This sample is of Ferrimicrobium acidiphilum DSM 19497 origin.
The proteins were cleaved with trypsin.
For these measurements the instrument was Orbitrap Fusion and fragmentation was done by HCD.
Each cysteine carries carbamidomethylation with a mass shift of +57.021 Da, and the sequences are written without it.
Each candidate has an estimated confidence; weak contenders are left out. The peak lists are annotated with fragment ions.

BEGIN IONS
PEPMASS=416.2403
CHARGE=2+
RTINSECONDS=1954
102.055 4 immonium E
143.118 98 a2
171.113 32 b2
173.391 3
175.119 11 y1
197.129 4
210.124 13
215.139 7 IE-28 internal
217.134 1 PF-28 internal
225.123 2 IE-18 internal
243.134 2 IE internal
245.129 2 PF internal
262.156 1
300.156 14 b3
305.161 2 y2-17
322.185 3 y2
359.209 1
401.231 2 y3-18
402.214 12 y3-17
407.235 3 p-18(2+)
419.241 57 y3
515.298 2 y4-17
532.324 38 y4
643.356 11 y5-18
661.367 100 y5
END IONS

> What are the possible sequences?
GIELPFR
Estimated confidence: 99%

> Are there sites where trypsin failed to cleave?
No.

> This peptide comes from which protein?
Mycothiol S-conjugate amidase (mca1, A0A0D8FYB5), residues 196 to 202.

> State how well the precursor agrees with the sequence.
The calculated value is m/z 416.2398, and the resulting error is +1.2 ppm.

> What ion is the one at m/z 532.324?
m/z 532.324 is identified as y4, representing the last 4 residues (LPFR), charge 1+.